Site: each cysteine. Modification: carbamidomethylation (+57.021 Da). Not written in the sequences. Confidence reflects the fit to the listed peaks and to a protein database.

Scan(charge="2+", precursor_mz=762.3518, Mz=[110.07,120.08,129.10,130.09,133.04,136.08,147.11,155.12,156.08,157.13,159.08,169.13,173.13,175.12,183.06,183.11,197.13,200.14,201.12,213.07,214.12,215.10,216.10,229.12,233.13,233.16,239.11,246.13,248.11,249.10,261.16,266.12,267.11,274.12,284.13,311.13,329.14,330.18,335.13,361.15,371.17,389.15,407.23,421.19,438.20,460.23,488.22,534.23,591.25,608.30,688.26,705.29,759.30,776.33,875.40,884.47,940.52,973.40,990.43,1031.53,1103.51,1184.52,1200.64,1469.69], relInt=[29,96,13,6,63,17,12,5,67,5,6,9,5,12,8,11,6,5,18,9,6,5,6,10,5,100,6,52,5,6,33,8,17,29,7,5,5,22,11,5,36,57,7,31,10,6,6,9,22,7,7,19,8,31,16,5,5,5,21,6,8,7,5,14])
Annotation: 156.08 is y(1), 284.13 is y(2), 371.17 is y(3), 534.23 is y(4), 591.25 is y(5), 705.29 is y(6), 776.33 is y(7), 875.40 is y(8), 438.20 is y(8)++, 990.43 is y(9), 1103.51 is y(10), 261.16 is b(2), 421.19 is b(3), 266.12 is y(2)-H2O, 267.11 is y(2)-NH3, 688.26 is y(6)-NH3, 759.30 is y(7)-NH3, 973.40 is y(9)-NH3, 233.16 is a(2), 201.12 is internal LD-CO, 215.10 is internal DV, 216.10 is internal SQ, 229.12 is internal LD, 246.13 is internal IC-CO, 274.12 is internal IC, 335.13 is internal NGY, 389.15 is internal CLD, 488.22 is internal CLDV, 110.07 is H immonium, 120.08 is F immonium, 133.04 is C(cam) immonium, 136.08 is Y immonium
Ranked matches:
1) FICLDVANGYSQH [confident, 99%]
Elemental formula: C67H98N18O21S
Calculated monoisotopic mass: 1522.6875 Da
Precursor error: +1.0 ppm
Explained intensity: 78%
Bond coverage: 11 of 12
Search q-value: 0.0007
Specificity: one end was not made by the enzyme

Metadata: Organisms in this study: Spodoptera frugiperda and Trichoplusia ni. Conditions of this sample: strain: Sf21; material: cells; extract: tryptic peptides, high pH reversed-phase prefractionated; method: MaxQuant Andromeda peak list, HCD FTMS. The protein sample was treated with trypsin for digestion. Multiply charged fragments may be listed at their singly charged m/z, since the data were charge-deconvoluted.